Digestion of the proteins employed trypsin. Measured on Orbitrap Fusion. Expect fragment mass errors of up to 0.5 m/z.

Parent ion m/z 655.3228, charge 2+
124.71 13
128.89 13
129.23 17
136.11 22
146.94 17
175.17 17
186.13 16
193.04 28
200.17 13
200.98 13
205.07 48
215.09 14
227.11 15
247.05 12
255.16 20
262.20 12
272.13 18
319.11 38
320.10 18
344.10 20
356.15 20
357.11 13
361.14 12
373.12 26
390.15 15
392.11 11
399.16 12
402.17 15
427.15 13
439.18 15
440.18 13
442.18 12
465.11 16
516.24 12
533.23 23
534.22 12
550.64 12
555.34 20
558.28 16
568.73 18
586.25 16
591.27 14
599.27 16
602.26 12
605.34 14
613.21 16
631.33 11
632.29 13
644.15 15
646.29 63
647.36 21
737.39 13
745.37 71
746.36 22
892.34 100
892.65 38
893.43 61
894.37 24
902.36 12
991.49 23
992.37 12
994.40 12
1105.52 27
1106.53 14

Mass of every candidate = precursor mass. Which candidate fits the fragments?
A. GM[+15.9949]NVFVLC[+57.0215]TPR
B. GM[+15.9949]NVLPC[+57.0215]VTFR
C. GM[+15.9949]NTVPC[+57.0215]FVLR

GM[+15.9949]NVFVLC[+57.0215]TPR (A). The number of matched b and y ions is 11 for A, 7 for B and 6 for C.

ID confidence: 0.99
Peak identities:
m/z 175.17: y1
m/z 205.07: b2
m/z 272.13: y2
m/z 319.11: b3
m/z 356.15: y3-NH3
m/z 373.12: y3 or y6 2+
m/z 390.15: a4
m/z 533.23: y4
m/z 745.37: y6
m/z 746.36: y6 isotope
m/z 892.34: y7
m/z 991.49: y8
m/z 992.37: y8 isotope
m/z 1105.52: y9
m/z 1106.53: y9 isotope